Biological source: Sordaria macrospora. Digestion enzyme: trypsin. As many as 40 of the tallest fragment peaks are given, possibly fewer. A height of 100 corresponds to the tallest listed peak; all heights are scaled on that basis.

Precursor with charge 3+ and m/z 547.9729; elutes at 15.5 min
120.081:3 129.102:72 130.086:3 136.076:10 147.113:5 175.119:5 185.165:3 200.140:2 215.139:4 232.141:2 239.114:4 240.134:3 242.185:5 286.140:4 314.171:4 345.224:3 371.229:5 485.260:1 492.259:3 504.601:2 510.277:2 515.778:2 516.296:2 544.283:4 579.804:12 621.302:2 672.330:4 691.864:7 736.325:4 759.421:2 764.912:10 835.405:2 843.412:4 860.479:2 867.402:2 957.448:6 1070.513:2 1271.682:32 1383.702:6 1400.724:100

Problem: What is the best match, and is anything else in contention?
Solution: IKEIAINTNEANRR
Reliability: 0.99

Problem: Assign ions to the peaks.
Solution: y1 = 175.119, b2 = 242.185, y5-H2O++ = 314.171, b3 = 371.229, y13+++ = 510.277, y4 = 516.296, y9++ = 544.283, y10++ = 579.804, y12-H2O++ = 691.864, y13++ = 764.912, y7-NH3 = 843.412, y8-NH3 = 957.448, y11 = 1271.682, y12-NH3 = 1383.702, y12 = 1400.724
Looks chimeric with: THTTGSGTYDEM(+15.99)IGR/3 at m/z 547.91, with y2 = 232.141, b2 = 239.114, y3 = 345.224, y4 = 492.259, y5 = 621.302, y6 = 736.325